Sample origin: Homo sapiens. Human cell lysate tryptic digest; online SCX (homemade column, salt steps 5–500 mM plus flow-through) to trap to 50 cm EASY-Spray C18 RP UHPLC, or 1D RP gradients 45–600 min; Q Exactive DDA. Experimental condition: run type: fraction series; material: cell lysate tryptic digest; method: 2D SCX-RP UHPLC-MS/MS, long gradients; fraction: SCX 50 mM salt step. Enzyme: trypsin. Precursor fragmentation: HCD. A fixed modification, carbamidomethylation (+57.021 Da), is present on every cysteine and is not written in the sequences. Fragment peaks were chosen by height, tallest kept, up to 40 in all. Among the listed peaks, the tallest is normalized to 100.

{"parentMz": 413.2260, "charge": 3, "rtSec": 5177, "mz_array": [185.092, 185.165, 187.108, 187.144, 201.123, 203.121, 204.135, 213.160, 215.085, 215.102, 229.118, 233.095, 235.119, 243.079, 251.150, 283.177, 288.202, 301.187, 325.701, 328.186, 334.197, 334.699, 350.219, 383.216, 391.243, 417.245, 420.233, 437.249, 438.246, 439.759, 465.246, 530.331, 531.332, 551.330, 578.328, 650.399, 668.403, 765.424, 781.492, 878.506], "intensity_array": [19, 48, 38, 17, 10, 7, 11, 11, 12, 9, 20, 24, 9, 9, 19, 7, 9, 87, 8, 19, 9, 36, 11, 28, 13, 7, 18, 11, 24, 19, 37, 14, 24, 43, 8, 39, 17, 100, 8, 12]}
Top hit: Q(deam)MVIDVLHPGK
Assignment confidence: 95%
Next best: nothing close
Molecular formula: C55H92N14O16S; Theoretical neutral mass: 1236.6536 Da; Precursor mass error: +2.0 ppm; Share of listed intensity explained: 76%; Taxon: Homo sapiens; Stretches of unproven order: Q1-V3, G10-K11
Fragment matches:
185.165  int. VI-CO
187.108  y2-NH3
201.123  int. ID-CO
204.135  y2
213.160  int. VI
215.102  int. DV
229.118  int. ID
233.095  a2
235.119  int. HP
243.079  b2-H2O
251.150  int. LH
283.177  y3-H2O
301.187  y3
325.701  y6 2+
328.186  int. VID
350.219  int. VLH
383.216  y7 2+
420.233  y4-H2O
438.246  y4
439.759  y8 2+
465.246  int. DVLH
551.330  y5
650.399  y6
765.424  y7
878.506  y8